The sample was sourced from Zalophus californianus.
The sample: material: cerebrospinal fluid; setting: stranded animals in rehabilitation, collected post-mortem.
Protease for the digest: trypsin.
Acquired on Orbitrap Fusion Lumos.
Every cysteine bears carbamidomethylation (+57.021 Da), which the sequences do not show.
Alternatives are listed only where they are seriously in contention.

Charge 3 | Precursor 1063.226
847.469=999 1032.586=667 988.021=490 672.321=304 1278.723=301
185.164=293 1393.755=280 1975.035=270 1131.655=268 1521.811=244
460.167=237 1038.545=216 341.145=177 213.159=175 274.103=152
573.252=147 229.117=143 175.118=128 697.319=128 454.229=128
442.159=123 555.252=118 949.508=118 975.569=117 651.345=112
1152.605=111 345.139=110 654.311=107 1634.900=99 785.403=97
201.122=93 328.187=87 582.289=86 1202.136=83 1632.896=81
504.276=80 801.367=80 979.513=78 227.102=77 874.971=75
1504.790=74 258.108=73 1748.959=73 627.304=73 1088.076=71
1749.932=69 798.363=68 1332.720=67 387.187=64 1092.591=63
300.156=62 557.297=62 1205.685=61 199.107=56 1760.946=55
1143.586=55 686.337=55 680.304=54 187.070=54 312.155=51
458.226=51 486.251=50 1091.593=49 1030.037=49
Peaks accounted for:
y1 +R 175.118
y4 +TVE 504.276
y5 +F 651.345
y7 +PV 847.469
y8 +K 975.569
y9 +G 1032.586
y10 +V 1131.655
y11 +F 1278.723
y12 +D 1393.755
y13 +Q 1521.811
y14 +L 1634.900
y15 +N 1748.959
y15++ 874.971
y17 +PE 1975.035
y17++ 988.021
y18++ +T 1038.545
y19++ +V 1088.076
y20++ +E 1152.605
y21++ +V 1202.136
b2 +IV 213.159
b5 +SGE 486.251
b6 +A 557.297
b7 +D 672.321
b8 +L 785.403
y13-NH3 1504.790
y17-NH3++ 979.513
y18-NH3++ 1030.037
y20-H2O++ 1143.586
b7-H2O 654.311
a2 185.164
internal-GE 187.070
internal-TP 199.107
internal-VT 201.122
internal-PE 227.102
internal-DL 229.117
internal-GEA 258.108
internal-SGE 274.103
internal-ADL 300.156
internal-DLV 328.187
internal-PEN 341.145
internal-SGEA 345.139
internal-PENL 454.229
internal-PENLQ 582.289
internal-PENLQD 697.319
Potential peptides: {"IVSGEADLVEVTPENLQDFVGKPVFTVER": 0.99}
Modifications: none
Calculated mass: 3186.6449 Da
Explained intensity: 82%
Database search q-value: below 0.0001
Order not fixed by the main ion series: I1-V2, S3-E5, P13-E14, P23-V24, T26-E28